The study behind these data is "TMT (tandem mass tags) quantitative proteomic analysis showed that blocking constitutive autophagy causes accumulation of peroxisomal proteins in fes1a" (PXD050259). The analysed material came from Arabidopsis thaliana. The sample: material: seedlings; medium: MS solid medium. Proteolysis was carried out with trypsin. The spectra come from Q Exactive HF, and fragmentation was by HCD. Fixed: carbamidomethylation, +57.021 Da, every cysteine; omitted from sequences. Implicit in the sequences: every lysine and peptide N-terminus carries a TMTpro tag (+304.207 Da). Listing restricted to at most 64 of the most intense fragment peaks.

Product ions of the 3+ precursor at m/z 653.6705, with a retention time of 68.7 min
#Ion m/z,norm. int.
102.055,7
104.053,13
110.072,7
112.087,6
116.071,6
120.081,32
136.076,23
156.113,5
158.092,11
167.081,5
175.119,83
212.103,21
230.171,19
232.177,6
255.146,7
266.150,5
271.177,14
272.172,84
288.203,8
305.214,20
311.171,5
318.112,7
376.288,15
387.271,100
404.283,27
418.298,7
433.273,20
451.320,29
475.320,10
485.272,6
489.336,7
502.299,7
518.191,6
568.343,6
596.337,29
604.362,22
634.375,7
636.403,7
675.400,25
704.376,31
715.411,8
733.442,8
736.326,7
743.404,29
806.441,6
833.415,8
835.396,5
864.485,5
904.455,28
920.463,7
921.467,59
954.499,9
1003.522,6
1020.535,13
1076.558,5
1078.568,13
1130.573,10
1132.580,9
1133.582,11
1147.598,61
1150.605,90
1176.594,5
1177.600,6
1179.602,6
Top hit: QYFPNVAVGYEDPR
Certainty: near certain
Elemental formula: C84[13C]7H132N20[15N]2O26
Calculated monoisotopic mass: 1957.9859 Da
Precursor error: +1.9 ppm
Share of listed intensity explained: 34%
Backbone bonds with an ion: 8 of 13
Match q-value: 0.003
Precursor neutral mass: 1957.990 Da
Order taken from the database: P4-N5, V6-A7, G9-D12
Interpreted peaks: 102.055 immonium E, 112.087 immonium R-NH3, 120.081 immonium F, 136.076 immonium Y, 158.092 y1-NH3, 175.119 y1, 255.146 y2-NH3, 272.172 y2, 305.214 tag ion, 311.171 PNV internal, 433.273 b1, 568.343 a2, 596.337 b2, 715.411 a3, 736.326 y6, 743.404 b3, 835.396 y7, 954.499 b5